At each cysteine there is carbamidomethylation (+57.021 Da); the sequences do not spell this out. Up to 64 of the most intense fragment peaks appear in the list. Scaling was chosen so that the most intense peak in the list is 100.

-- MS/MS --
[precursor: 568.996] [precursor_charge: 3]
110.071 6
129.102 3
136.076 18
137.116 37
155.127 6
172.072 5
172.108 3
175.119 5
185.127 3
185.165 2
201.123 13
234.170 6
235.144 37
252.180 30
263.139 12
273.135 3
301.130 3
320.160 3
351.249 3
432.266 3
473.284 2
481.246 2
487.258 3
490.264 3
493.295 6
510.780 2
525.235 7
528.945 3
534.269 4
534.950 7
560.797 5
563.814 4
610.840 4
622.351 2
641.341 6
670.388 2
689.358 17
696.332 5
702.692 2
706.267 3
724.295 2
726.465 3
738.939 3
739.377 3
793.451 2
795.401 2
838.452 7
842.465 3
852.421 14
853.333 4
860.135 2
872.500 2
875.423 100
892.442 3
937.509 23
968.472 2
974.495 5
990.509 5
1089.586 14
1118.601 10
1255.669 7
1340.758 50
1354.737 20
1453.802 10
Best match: DIK[Label:13C(6)15N(2)]PAATHHYLVVPK[Label:13C(6)15N(2)]
Match confidence: very high, 99%
Not ruled out: none in contention
PTMs: a heavy SILAC label on K3 and a heavy SILAC label on K15
Elemental formula: C67[13C]12H125N17[15N]4O20
Monoisotopic mass: 1703.9694 Da
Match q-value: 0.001
Precursor neutral mass: 1703.966 Da
Residues the ladder does not order: D1-I2, A5-H8, Y10-L11
Matched peaks:
mz,ion
155.13,y(1)
252.18,y(2)
351.25,y(3)
726.47,y(6)
432.27,y(7)++
622.35,y(11)++
1340.76,y(12)
738.94,y(13)++
842.47,b(8)
490.26,b(9)++
1255.67,b(11)
1354.74,b(12)
1453.80,b(13)
137.12,y(1)-H2O
234.17,y(2)-H2O
201.12,a(2)
110.07,Imm-H
136.08,Imm-Y

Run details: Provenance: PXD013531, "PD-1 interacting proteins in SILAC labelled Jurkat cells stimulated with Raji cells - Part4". Taxonomy: Homo sapiens. Sample conditions: strain: Jurkat T cells with heavy-labelled Raji B cells; material: PD-1-OST affinity-purified complexes from cell lysate; extract: Strep-Tactin affinity purification. Proteolysis: trypsin. The instrument used was Orbitrap Fusion Lumos. Where isotope peaks gave a fragment's charge, it was converted to its singly charged m/z.